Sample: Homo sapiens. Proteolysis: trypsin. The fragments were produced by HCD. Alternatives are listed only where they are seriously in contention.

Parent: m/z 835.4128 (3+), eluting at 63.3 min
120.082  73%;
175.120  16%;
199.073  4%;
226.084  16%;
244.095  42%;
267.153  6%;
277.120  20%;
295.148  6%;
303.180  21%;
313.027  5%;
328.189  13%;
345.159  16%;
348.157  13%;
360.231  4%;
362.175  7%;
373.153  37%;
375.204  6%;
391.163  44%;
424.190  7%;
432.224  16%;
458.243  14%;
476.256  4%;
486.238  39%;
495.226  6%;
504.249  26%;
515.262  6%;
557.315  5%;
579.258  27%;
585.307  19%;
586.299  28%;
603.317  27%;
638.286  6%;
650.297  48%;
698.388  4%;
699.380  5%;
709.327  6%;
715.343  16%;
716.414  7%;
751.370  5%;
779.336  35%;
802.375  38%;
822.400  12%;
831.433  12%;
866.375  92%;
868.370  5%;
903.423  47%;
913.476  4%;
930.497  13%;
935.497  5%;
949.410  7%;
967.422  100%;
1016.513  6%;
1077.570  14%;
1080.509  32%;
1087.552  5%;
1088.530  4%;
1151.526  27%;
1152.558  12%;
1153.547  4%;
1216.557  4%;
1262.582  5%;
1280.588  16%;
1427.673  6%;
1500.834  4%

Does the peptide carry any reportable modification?
Yes - oxidation on M18.

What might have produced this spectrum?
ENFLVLDVFFEALTSEAM[Oxidation]EQR
Estimated probability: 99%
Competing matches: none close

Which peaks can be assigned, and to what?
imm F = 120.08, y1 = 175.12, b2-H2O = 226.08, b2 = 244.10, int. FF-CO = 267.15, int. FE = 277.12, int. FF = 295.15, y2 = 303.18, int. VLD = 328.19, int. FEA = 348.16, int. FLV = 360.23, int. DVF = 362.18, b3-H2O = 373.15, int. NFL = 375.20, b3 = 391.16, int. FFE = 424.19, y3 = 432.22, a4 = 476.26, b4-H2O = 486.24, int. FFEA = 495.23, b4 = 504.25, y4-CH4SO = 515.26, y4 = 579.26, b5-H2O = 585.31, y5-CH4SO = 586.30, b5 = 603.32, y5 = 650.30, b6-H2O = 698.39, b6-NH3 = 699.38, y6-CH4SO = 715.34, y6 = 779.34, y7-CH4SO = 802.38, b7 = 831.43, y7 = 866.38, y8-CH4SO = 903.42, b8-NH3 = 913.48, b8 = 930.50, y8-H2O = 949.41, y8 = 967.42, y9-CH4SO = 1016.51, b9 = 1077.57, y9 = 1080.51, y10-CH4SO = 1087.55, y11-H2O = 1262.58, y11 = 1280.59